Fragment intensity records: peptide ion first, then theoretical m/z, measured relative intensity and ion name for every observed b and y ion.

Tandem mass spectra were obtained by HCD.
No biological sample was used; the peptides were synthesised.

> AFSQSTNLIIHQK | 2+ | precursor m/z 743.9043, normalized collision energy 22
147.113 / 0.04 (y1)
219.113 / 0.17 (b2)
275.171 / 0.22 (y2)
306.145 / 0.06 (b3)
412.230 / 0.45 (y3)
434.203 / 0.07 (b4)
521.235 / 0.08 (b5)
525.314 / 0.31 (y4)
527.306 / 0.04 (y9 2+)
591.336 / 0.17 (y10 2+)
622.283 / 0.02 (b6)
634.852 / 1.00 (y11 2+)
638.398 / 0.22 (y5)
708.386 / 0.13 (y12 2+)
751.482 / 0.12 (y6)
849.410 / 0.14 (b8)
865.525 / 0.15 (y7)
962.494 / 0.13 (b9)
966.573 / 0.18 (y8)
1053.605 / 0.36 (y9)
1075.578 / 0.13 (b10)
1181.664 / 0.05 (y10)
1212.637 / 0.19 (b11)
1268.696 / 0.15 (y11)
1340.696 / 0.08 (b12)

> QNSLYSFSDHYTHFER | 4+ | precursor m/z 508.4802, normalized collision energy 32
175.119 / 0.19 (y1)
243.109 / 0.08 (b2)
294.648 / 0.07 (y4 2+)
304.162 / 0.09 (y2)
330.141 / 0.06 (b3)
330.491 / 0.08 (y7 3+)
345.172 / 0.03 (y5 2+)
368.833 / 0.02 (y8 3+)
397.844 / 0.11 (y9 3+)
426.704 / 0.07 (y6 2+)
443.225 / 0.06 (b4)
446.867 / 0.22 (y10 3+)
451.230 / 0.28 (y3)
475.878 / 0.25 (y11 3+)
495.233 / 0.59 (y7 2+)
530.232 / 0.18 (y12 3+)
552.747 / 0.22 (y8 2+)
588.289 / 0.32 (y4)
596.263 / 0.95 (y9 2+)
606.288 / 0.01 (b5)
669.797 / 0.70 (y10 2+)
689.337 / 0.36 (y5)
713.313 / 1.00 (y11 2+)
794.844 / 0.32 (y12 2+)
851.386 / 0.02 (y13 2+)
852.400 / 0.31 (y6)
989.459 / 0.05 (y7)
1104.486 / 0.03 (y8)
1191.518 / 0.04 (y9)

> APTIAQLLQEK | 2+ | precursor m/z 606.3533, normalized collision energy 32
147.113 / 0.26 (y1)
169.097 / 0.32 (b2)
270.145 / 0.45 (b3)
276.155 / 0.17 (y2)
383.229 / 0.20 (b4)
404.214 / 0.23 (y3)
454.266 / 0.06 (b5)
517.298 / 0.30 (y4)
570.835 / 0.47 (y10 2+)
582.325 / 0.05 (b6)
630.382 / 0.23 (y5)
695.409 / 0.05 (b7)
758.441 / 0.29 (y6)
808.493 / 0.02 (b8)
829.478 / 1.00 (y7)
942.562 / 0.39 (y8)
1043.609 / 0.47 (y9)
1140.662 / 0.03 (y10)

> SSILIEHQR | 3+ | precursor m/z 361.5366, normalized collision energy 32
175.071 / 0.17 (b2)
175.119 / 0.45 (y1)
220.622 / 0.14 (y3 2+)
285.143 / 0.04 (y4 2+)
288.155 / 0.02 (b3)
303.178 / 0.20 (y2)
341.685 / 0.21 (y5 2+)
398.227 / 0.13 (y6 2+)
440.236 / 0.55 (y3)
569.279 / 1.00 (y4)
682.363 / 0.81 (y5)
795.447 / 0.39 (y6)

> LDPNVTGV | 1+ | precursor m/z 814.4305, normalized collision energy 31
175.108 / 0.03 (y2)
276.155 / 0.13 (y3)
326.171 / 0.06 (b3)
375.224 / 0.09 (y4)
440.214 / 0.43 (b4)
489.267 / 0.04 (y5)
539.282 / 0.86 (b5)
586.320 / 1.00 (y6)
640.330 / 0.25 (b6)
697.352 / 0.10 (b7)
701.346 / 0.02 (y7)

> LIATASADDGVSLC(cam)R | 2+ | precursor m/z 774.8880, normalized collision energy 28
175.119 / 0.05 (y1)
227.175 / 0.59 (b2)
298.213 / 0.23 (b3)
335.150 / 0.11 (y2)
399.260 / 0.13 (b4)
448.234 / 0.05 (y3)
470.297 / 0.06 (b5)
535.266 / 0.40 (y4)
540.243 / 0.02 (y10 2+)
557.329 / 0.03 (b6)
575.761 / 0.05 (y11 2+)
626.285 / 0.05 (y12 2+)
634.334 / 0.05 (y5)
661.804 / 0.07 (y13 2+)
691.356 / 0.34 (y6)
718.346 / 0.01 (y14 2+)
743.393 / 0.03 (b8)
806.383 / 0.24 (y7)
921.409 / 0.47 (y8)
992.447 / 0.45 (y9)
1014.510 / 0.02 (b11)
1079.479 / 1.00 (y10)
1150.516 / 0.54 (y11)
1251.563 / 0.40 (y12)
1322.600 / 0.60 (y13)

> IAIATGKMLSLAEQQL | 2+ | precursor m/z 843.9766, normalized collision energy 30
132.102 / 0.21 (y1)
185.128 / 1.00 (b2)
260.160 / 0.67 (y2)
298.213 / 0.52 (b3)
369.250 / 0.21 (b4)
388.219 / 0.26 (y3)
470.297 / 0.13 (b5)
493.789 / 0.05 (b10 2+)
527.319 / 0.09 (b6)
550.331 / 0.04 (b11 2+)
585.849 / 0.07 (b12 2+)
588.299 / 0.12 (y5)
655.414 / 0.14 (b7)
701.383 / 0.18 (y6)
778.429 / 0.12 (b15 2+)
786.454 / 0.39 (b8)
787.435 / 0.10 (y15 2+)
788.415 / 0.07 (y7)
899.538 / 0.38 (b9)
986.570 / 0.38 (b10)
1099.654 / 0.23 (b11)
1160.634 / 0.04 (y10)
1170.692 / 0.22 (b12)
1217.656 / 0.10 (y11)
1299.734 / 0.23 (b13)
1318.703 / 0.11 (y12)
1389.741 / 0.12 (y13)
1427.793 / 0.15 (b14)

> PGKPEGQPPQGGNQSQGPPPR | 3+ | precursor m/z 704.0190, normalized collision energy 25
233.642 / 0.02 (y4 2+)
272.172 / 0.03 (y2)
283.176 / 0.08 (b3)
369.224 / 0.05 (y3)
396.206 / 0.05 (b8 2+)
433.728 / 0.02 (y8 2+)
444.732 / 0.02 (b9 2+)
466.277 / 0.08 (y4)
490.749 / 0.01 (y9 2+)
508.762 / 0.05 (b10 2+)
509.272 / 0.04 (b5)
523.299 / 0.14 (y5)
537.272 / 0.03 (b11 2+)
547.771 / 0.02 (y11 2+)
565.783 / 0.01 (b12 2+)
566.293 / 0.02 (b6)
622.805 / 0.04 (b13 2+)
651.357 / 0.07 (y6)
660.326 / 0.07 (y13 2+)
686.834 / 0.07 (b14 2+)
694.352 / 0.40 (b7)
708.853 / 1.00 (y14 2+)
730.350 / 0.04 (b15 2+)
738.389 / 0.13 (y7)
791.405 / 0.03 (b8)
794.379 / 0.06 (b16 2+)
822.890 / 0.04 (b17 2+)
866.448 / 0.03 (y8)
871.416 / 0.01 (b18 2+)
914.440 / 0.09 (y18 2+)
978.488 / 0.01 (y19 2+)
980.491 / 0.04 (y9)
1006.998 / 0.02 (y20 2+)
1016.516 / 0.03 (b10)
1037.512 / 0.03 (y10)
1094.534 / 0.14 (y11)
1222.592 / 0.03 (y12)
1319.645 / 0.03 (y13)
1416.698 / 0.01 (y14)
1644.772 / 0.01 (b17)

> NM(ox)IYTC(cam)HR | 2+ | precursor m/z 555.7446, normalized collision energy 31
175.119 / 0.12 (y1)
262.086 / 0.69 (b2)
312.178 / 0.07 (y2)
368.663 / 0.06 (y5 2+)
375.170 / 0.14 (b3)
425.205 / 0.03 (y6 2+)
472.209 / 0.14 (y3)
498.723 / 0.08 (y7 2+)
538.233 / 0.02 (b4)
573.256 / 0.39 (y4)
736.320 / 1.00 (y5)
849.404 / 0.80 (y6)